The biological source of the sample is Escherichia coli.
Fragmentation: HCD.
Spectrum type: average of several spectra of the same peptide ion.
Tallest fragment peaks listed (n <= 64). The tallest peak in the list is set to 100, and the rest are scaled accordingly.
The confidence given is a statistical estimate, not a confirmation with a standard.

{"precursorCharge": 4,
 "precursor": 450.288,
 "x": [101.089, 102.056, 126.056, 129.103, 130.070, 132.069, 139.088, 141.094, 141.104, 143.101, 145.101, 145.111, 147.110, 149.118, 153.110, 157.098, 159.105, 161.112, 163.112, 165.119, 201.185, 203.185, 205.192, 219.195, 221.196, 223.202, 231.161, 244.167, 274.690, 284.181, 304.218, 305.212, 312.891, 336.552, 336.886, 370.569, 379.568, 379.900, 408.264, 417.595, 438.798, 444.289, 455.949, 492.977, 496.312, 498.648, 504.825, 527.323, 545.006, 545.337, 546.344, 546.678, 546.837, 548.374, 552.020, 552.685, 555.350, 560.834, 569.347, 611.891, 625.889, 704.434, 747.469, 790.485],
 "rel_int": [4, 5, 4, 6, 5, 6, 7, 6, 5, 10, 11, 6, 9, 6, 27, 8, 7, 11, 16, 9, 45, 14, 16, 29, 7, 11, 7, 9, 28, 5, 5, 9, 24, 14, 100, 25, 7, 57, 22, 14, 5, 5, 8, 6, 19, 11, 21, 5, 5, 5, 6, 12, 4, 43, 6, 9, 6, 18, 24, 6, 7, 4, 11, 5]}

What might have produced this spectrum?
[iTRAQ8plex]-RK[iTRAQ8plex]DELPK[iTRAQ8plex]
Probability correct: 90%

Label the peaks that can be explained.
immonium E 102.06
b1^2+ 231.16
y2^2+ 274.69
tag ion 305.21
b3^3+ 336.89
b4^3+ 379.90
b5^3+ 417.60
b2-NH3^2+ 438.80
b3-NH3^2+ 496.31
b3^2+ 504.83
y2 548.37
b4-NH3^2+ 560.83
b4^2+ 569.35
b5^2+ 625.89

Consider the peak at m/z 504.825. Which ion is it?
The annotation at m/z 504.825 is b3^2+, which stands for the first 3 residues (RKD), charge 2+.

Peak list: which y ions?
y2.

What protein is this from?
Small ribosomal subunit protein uS8 (rpsH, P0A7W7), residues 88 to 94.